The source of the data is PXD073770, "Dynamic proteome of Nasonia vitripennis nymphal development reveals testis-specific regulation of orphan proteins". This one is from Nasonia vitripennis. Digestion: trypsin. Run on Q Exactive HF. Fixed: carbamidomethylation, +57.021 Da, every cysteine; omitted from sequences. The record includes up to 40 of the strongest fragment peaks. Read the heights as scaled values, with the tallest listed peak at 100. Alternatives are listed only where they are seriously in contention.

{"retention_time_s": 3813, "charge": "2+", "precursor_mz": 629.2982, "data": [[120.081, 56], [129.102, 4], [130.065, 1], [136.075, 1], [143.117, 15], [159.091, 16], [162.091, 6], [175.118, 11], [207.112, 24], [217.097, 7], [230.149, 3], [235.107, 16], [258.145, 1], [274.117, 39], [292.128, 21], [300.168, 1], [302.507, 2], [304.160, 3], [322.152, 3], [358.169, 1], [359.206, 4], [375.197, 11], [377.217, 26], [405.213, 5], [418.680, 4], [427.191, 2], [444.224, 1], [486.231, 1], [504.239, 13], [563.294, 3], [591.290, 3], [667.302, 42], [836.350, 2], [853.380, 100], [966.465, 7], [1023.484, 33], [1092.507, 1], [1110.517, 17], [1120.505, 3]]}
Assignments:
175.118  y1+ +R
304.160  y2+ +E
375.197  y3+ +A
504.239  y4+ +E
667.302  y5+ +Y
853.380  y6+ +W
427.191  y6++
966.465  y7+ +I
1023.484  y8+ +G
1110.517  y9+ +S
235.107  b2+ +FS
292.128  b3+ +G
405.213  b4+ +I
591.290  b5+ +W
358.169  y3-NH3+
486.231  y4-H2O+
836.350  y6-NH3+
418.680  y6-NH3++
1092.507  y9-H2O+
217.097  b2-H2O+
274.117  b3-H2O+
207.112  a2+
377.217  a4+
563.294  a5+
258.145  internal-SGI
300.168  internal-IW
444.224  internal-SGIW
120.081  imm. F
136.075  imm. Y
159.091  imm. W
Suggested sequence: FSGIWYEAER
Match probability: 99%
PTMs: none | Molecular formula: C59H80N14O17 | Bonds covered: 9 of 9 | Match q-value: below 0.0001